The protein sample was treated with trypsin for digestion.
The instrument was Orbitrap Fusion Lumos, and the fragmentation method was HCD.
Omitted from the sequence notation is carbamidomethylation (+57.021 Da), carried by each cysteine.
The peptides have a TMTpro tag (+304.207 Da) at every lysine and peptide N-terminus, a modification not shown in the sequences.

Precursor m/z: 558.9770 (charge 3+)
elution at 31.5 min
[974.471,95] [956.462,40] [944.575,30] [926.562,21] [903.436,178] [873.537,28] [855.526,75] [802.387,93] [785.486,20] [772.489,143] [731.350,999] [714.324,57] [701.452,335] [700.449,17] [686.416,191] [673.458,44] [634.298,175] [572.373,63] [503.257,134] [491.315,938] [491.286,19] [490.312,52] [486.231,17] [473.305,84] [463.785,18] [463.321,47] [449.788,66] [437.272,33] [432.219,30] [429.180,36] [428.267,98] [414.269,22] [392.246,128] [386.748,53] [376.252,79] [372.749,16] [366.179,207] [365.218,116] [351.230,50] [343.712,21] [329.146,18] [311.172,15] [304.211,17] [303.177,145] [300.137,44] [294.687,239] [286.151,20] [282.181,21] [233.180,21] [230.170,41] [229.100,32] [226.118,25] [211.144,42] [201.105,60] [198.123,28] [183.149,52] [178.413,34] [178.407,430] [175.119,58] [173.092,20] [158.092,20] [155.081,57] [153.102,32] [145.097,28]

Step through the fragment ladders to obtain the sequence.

The precursor sits at m/z 558.9770 with charge 3+, so the neutral mass is 1673.909 Da.

Start at 19.018 (water plus a proton) and follow the y series from the C-terminus:
y1 175.119: +156.101 = R
y2 303.177: +128.058 = Q
y3 432.219: +129.042 = E
y4 503.257: +71.038 = A
y5 634.298: +131.041 = M
y6 731.350: +97.052 = P
y7 802.387: +71.037 = A
y8 903.436: +101.049 = T
y9 974.471: +71.035 = A
Whole peptide (MH+) minus the last y ion: 700.45 = a gap of unknown composition

b ions: N-terminus first, starting mass one proton (1.007):
b1 392.246: +391.239 = S with the terminal +304.21
b2 491.315: +99.069 = V
b4 701.452: +210.137 = tentatively L/I + P, order unknown
b5 772.489: +71.037 = A
b6 873.537: +101.048 = T
b7 944.575: +71.038 = A

Together the steps give SV(210.137 Da)ATAPMAEQR, with each open stretch written as its mass.

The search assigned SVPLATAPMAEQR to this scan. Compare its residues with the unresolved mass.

The gap of 210.137 is PL, calculated 210.137.
The whole peptide comes to 1673.910 Da, against 1673.909 measured.

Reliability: 99%
Fragment matches:
731.350,y6
491.315,b2
701.452,b4
366.179,y6^2
903.436,y8
634.298,y5
303.177,y2
772.489,b5
503.257,y4
392.246,b1
974.471,y9
802.387,y7
473.305,b2-18
855.526,b6-18
201.105,internal PM-28
175.119,y1
155.081,internal AT-18
714.324,y6-17
183.149,internal PL-28
463.321,a2
673.458,a4
300.137,internal APM
211.144,internal PL
956.462,y9-18
429.180,internal PMAE
229.100,internal PM
944.575,b7
432.219,y3
145.097,internal AT-28
873.537,b6
282.181,internal PLA
926.562,b7-18
173.092,internal AT
286.151,y2-17
158.092,y1-17
329.146,internal AEQ
486.231,y4-17